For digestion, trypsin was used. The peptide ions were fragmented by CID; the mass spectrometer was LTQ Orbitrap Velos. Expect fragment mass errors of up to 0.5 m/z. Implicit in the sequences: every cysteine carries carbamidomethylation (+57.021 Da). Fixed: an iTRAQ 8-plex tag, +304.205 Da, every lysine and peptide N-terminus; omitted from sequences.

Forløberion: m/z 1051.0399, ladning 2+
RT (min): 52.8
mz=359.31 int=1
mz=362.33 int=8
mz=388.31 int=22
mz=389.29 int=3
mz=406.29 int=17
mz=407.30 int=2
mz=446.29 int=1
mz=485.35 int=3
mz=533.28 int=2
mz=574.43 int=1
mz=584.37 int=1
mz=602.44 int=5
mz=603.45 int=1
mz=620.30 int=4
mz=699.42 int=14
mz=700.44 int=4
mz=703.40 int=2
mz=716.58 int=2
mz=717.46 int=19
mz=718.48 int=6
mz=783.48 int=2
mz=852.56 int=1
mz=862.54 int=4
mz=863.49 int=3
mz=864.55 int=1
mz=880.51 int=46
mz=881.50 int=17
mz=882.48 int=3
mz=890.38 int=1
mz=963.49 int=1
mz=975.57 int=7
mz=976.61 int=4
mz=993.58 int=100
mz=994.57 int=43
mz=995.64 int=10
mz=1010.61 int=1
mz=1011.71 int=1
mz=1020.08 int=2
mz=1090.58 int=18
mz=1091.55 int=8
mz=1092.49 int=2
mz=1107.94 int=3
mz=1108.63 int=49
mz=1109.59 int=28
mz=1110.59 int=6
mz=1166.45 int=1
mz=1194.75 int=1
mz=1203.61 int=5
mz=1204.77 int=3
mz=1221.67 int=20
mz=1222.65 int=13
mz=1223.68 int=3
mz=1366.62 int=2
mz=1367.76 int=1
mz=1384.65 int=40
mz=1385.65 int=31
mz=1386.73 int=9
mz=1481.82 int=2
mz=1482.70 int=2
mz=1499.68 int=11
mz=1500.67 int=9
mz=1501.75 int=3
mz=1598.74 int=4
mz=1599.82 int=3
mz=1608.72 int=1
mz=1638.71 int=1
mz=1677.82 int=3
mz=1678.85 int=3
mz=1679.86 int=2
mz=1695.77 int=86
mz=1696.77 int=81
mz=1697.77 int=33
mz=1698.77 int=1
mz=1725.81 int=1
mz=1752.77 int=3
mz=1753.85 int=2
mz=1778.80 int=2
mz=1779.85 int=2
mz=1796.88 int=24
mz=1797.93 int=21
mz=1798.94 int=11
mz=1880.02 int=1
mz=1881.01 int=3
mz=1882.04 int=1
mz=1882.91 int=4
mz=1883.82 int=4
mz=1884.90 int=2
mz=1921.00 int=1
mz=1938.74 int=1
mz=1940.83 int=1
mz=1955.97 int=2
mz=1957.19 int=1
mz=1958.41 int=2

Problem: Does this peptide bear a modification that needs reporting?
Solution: The answer is no.

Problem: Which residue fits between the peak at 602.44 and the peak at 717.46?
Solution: The distance between the peaks is 115.02, which fits the residue mass of aspartate (D), 115.03.

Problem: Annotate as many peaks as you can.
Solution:
* 406.29 = b(1)
* 407.30 = b(1) isotope
* 446.29 = y(4)
* 485.35 = b(2)-18
* 533.28 = y(5)
* 574.43 = a(3)
* 602.44 = b(3)
* 603.45 = b(3) isotope
* 620.30 = y(6)
* 699.42 = b(4)-18
* 717.46 = b(4)
* 718.48 = b(4) isotope
* 783.48 = y(7)
* 880.51 = b(5) or y(8)
* 993.58 = y(9) or b(6)
* 1090.58 = b(7)-18 or y(10)-18
* 1108.63 = b(7) or y(10)
* 1221.67 = y(11) or b(8)
* 1384.65 = y(12)
* 1385.65 = y(12) isotope
* 1499.68 = y(13)
* 1500.67 = y(13) isotope
* 1598.74 = y(14)
* 1599.82 = y(14) isotope
* 1677.82 = y(15)-18
* 1695.77 = y(15)
* 1696.77 = y(15) isotope

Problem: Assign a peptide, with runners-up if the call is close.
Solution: TPVDYIDLPYSSSPSR (confidence 0.99)

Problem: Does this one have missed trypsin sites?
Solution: No missed sites.

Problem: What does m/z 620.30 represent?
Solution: The identity of the m/z 620.30 peak is y(6): the last 6 residues (SSSPSR), charge 1+.

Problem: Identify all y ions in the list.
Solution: y4, y5, y6, y7, y12, y13, y14 and y15.